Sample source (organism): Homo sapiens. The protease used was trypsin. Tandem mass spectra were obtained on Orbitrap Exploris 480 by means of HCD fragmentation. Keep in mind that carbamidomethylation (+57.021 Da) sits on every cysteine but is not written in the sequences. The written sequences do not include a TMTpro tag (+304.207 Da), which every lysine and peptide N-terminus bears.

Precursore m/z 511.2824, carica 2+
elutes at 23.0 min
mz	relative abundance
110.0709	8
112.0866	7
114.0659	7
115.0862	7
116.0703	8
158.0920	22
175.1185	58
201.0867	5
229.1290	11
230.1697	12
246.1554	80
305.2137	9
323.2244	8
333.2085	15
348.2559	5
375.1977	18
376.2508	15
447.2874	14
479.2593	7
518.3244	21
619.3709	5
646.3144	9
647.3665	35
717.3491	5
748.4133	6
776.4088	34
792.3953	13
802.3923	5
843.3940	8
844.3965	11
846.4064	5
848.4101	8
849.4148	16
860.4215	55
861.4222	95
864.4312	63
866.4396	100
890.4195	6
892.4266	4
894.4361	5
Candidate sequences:
- AAAEEAR | 0.99
Modifications: only the fixed ones | Calculated monoisotopic mass: 1020.5525 Da | Mass error: -2.2 ppm | Bond coverage: 6 of 6 | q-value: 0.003
Labelled peaks: imm R-NH3 112.0866, y1-NH3+ 158.0920, y1+ 175.1185, y2-NH3+ 229.1290, y2+ 246.1554, cleaved tag 305.2137, a1+ 348.2559, y3+ 375.1977, b1+ 376.2508, b2+ 447.2874, b3+ 518.3244, a4+ 619.3709, y6+ 646.3144, b4+ 647.3665, a5+ 748.4133, b5+ 776.4088